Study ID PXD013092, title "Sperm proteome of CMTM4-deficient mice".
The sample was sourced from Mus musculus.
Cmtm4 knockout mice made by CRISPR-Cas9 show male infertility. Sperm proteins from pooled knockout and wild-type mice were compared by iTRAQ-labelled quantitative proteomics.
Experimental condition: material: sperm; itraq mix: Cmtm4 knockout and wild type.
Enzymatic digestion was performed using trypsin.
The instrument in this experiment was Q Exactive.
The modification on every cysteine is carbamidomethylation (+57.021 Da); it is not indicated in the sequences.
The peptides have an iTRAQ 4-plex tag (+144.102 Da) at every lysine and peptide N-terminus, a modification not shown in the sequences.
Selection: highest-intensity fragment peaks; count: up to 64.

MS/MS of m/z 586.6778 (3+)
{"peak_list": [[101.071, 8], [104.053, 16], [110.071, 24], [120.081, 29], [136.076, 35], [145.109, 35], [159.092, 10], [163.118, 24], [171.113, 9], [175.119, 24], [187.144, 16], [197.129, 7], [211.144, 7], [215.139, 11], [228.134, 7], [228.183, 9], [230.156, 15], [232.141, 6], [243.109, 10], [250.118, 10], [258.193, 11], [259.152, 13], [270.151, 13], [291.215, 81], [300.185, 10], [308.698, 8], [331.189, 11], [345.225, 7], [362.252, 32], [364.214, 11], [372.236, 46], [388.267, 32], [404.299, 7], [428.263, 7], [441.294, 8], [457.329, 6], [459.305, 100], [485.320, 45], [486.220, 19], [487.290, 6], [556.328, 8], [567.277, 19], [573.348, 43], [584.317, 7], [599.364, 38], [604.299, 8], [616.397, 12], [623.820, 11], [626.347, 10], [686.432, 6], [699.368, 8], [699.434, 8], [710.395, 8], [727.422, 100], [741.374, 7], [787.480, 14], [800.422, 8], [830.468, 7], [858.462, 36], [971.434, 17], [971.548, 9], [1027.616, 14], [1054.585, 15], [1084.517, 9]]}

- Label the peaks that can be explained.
  291.215 = y1, 362.252 = y2, 459.305 = y3, 230.156 = y3 2+, 573.348 = y4, 686.432 = y5, 787.480 = y6, 259.152 = b1, 372.236 = b2, 485.320 = b3, 599.364 = b4, 727.422 = b5, 858.462 = b6, 971.548 = b7, 345.225 = y2-NH3, 441.294 = y3-H2O, 710.395 = b5-NH3, 1054.585 = b8-H2O, 457.329 = a3, 830.468 = a6, 187.144 = internal LT-CO, 197.129 = internal LT-H2O, 215.139 = internal LT, 228.134 = internal IN, 243.109 = internal NQ, 101.071 = immonium Q, 104.053 = immonium M, 145.109 = whole tag

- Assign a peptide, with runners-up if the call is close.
  NLINQMLTINPAK - 99%

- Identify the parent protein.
  Calcium/calmodulin-dependent protein kinase type II subunit beta (Camk2b, P28652), residues 247 to 259; it is shared, with other genes numbering 1.

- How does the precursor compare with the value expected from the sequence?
  Theory gives m/z 586.6777; the error is then +0.1 ppm.

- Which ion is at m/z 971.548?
  The peak at m/z 971.548 belongs to b7, i.e. the first 7 residues (NLINQML), charge 1+.

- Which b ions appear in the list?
  b1, b2, b3, b4, b5, b6 and b7.